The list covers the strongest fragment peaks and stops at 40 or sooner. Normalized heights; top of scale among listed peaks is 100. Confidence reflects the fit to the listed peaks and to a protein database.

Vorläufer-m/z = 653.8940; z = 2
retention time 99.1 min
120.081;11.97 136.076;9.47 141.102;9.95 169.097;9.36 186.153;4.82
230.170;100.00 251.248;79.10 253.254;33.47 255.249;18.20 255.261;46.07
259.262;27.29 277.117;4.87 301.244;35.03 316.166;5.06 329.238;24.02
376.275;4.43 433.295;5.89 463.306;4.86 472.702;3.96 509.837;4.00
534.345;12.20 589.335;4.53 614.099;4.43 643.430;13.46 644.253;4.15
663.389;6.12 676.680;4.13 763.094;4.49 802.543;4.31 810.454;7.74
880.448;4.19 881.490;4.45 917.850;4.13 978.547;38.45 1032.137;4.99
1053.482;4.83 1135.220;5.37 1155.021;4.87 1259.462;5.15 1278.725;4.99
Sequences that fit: {"[TMT6plex]-VPAFEASK[TMT6plex]": 0.99}
Formula: C55[13C]8H101N11[15N]2O16
Monoisotopic mass: 1305.7698 Da
Share of listed intensity explained: 43%
Neutral mass: 1305.773 Da
Stretches of unproven order: none
Annotated peaks: immonium F (120.08), tag ion (230.17), a1+ (301.24), int(PAF) (316.17), b1+ (329.24), y1+ (376.28), y2+ (463.31), y3+ (534.35), y4+ (663.39), y5+ (810.45), y6+ (881.49), y7+ (978.55)

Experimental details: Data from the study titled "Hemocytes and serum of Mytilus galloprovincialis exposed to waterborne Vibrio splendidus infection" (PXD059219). Sample organism: Mytilus galloprovincialis. Conditions of this sample: run type: fraction series; material: hemocytes; tmt mix: 5 control and 5 Vibrio splendidus infected pools; fraction: high pH fraction 6. For digestion, trypsin was used. Tandem mass spectra were obtained on LTQ Orbitrap Elite.